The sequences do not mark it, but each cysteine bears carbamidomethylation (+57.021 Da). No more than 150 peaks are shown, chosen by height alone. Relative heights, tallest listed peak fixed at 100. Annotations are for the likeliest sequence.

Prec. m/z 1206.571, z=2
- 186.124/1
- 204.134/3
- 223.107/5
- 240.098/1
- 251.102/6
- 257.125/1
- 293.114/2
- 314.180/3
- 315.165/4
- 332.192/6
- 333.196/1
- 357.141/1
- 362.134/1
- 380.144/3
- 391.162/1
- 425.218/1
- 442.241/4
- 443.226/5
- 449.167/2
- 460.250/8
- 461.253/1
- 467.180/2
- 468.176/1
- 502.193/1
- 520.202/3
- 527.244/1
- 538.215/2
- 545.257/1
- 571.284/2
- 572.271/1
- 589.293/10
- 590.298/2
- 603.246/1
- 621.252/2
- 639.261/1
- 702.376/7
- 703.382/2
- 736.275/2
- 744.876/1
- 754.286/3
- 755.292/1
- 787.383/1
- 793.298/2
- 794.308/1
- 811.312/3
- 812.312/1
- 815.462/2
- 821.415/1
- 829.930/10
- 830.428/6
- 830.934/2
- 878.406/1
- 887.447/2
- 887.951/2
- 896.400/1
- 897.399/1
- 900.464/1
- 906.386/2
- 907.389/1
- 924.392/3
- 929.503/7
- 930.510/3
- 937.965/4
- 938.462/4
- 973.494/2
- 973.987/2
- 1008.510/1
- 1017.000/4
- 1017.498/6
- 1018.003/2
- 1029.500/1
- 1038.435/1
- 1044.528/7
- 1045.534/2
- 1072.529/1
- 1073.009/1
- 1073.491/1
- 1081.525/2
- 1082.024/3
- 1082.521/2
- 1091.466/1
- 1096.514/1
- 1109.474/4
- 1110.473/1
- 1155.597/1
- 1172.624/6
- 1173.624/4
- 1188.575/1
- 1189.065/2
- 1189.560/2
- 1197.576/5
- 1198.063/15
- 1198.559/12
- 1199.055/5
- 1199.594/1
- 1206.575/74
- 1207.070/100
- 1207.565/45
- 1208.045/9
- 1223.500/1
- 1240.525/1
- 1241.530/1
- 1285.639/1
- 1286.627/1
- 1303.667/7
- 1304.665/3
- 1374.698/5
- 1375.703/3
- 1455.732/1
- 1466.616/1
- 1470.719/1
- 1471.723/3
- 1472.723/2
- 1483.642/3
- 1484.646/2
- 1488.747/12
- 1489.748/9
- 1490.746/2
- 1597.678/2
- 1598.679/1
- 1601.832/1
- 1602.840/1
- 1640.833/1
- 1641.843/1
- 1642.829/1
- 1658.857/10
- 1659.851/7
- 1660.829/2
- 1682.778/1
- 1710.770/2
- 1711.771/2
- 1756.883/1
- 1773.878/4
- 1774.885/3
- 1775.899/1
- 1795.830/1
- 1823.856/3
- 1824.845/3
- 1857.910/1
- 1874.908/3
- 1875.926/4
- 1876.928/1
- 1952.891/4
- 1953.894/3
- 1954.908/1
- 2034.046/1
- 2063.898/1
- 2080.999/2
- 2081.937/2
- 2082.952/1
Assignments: 186.12 [y2-H2O]; 204.13 [y2]; 223.11 [a2]; 251.10 [b2]; 257.13 [int(QQ)]; 293.11 [int(YE)]; 314.18 [y3-H2O]; 315.17 [y3-NH3]; 332.19 [y3]; 333.20 [y3 13C]; 362.13 [b3-H2O]; 380.14 [b3]; 442.24 [y4-H2O]; 443.23 [y4-NH3]; 449.17 [b4-H2O]; 460.25 [y4]; 461.25 [y4 13C]; 467.18 [b4]; 520.20 [b5-H2O]; 538.22 [b5]; 571.28 [y5-H2O]; 572.27 [y5-NH3]; 589.29 [y5]; 590.30 [y5 13C]; 621.25 [b6-H2O]; 639.26 [b6]; 702.38 [y6]; 703.38 [y6 13C]; 736.28 [b7-H2O]; 744.88 [y13++]; 754.29 [b7]; 755.29 [b7 13C]; 793.30 [b8-H2O]; 794.31 [b8-H2O 13C]; 811.31 [b8]; 812.31 [b8 13C]; 815.46 [y7]; 821.42 [y15-NH3++]; 829.93 [y15++]; 830.43 [y15++ 13C]; 830.93 [y15++ 13C2]; 887.45 [y16++]; 887.95 [y16++ 13C]; 896.40 [a9]; 897.40 [a9 13C]; 906.39 [b9-H2O]; 907.39 [b9-H2O 13C]; 924.39 [b9]; 929.50 [y8]; 930.51 [y8 13C]; 937.97 [y17++]; 938.46 [y17++ 13C]; 1017.00 [y19++]; 1017.50 [y19++ 13C]; 1018.00 [y19++ 13C2]; 1038.44 [b10]; 1044.53 [y9]; 1045.53 [y9 13C]; 1073.01 [y20-NH3++]; 1081.53 [y20++]; 1082.02 [y20++ 13C]; 1082.52 [y20++ 13C2]; 1091.47 [b11-H2O]; 1109.47 [b11]; 1110.47 [b11 13C]; 1155.60 [y10-NH3]; 1172.62 [y10]; 1173.62 [y10 13C]; 1198.06 [precursor-NH3++]; 1198.56 [precursor-NH3++ 13C]; 1199.06 [precursor-NH3++ 13C2]; 1206.58 [precursor++]; 1207.07 [precursor++ 13C]; 1207.57 [precursor++ 13C2]; 1240.53 [b12]; 1241.53 [b12 13C]; 1303.67 [y11]; 1304.67 [y11 13C]; 1374.70 [y12]; 1375.70 [y12 13C]; 1466.62 [b14-NH3]; 1471.72 [y13-NH3]; 1472.72 [y13-NH3 13C]; 1483.64 [b14]; 1484.65 [b14 13C]; 1488.75 [y13]; 1489.75 [y13 13C]; 1490.75 [y13 13C2]; 1597.68 [b15]; 1598.68 [b15 13C]; 1601.83 [y14]; 1602.84 [y14 13C]; 1640.83 [y15-H2O]; 1641.84 [y15-H2O 13C]; 1658.86 [y15]; 1659.85 [y15 13C]; 1710.77 [b16]; 1711.77 [b16 13C]; 1773.88 [y16]; 1774.89 [y16 13C]; 1775.90 [y16 13C2]; 1823.86 [b17]; 1824.85 [b17 13C]; 1857.91 [y17-NH3]; 1952.89 [b18]; 1953.89 [b18 13C]; 1954.91 [b18 13C2]
Possible peptides: {"SYESATDGINAMKDNLLEQQGK": 0.99}
Monoisotopic mass: 2411.1275 Da
Intensity explained: 90%
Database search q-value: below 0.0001
From protein: Neuropeptide (NEZAVI_LOCUS15768, A0A9P0MZJ6)
Protein positions: 144-165
Organism: Nezara viridula
Neutral mass: 2411.127 Da
Stretches of unproven order: S1-Y2, G21-K22

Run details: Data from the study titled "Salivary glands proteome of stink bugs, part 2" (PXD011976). The sample derives from Nezara viridula. Sample details: material: salivary glands; sex and stage: mature female; extract: soluble protein extract, trypsin digest. Enzyme: trypsin. Tandem mass spectra were obtained on Q Exactive Plus.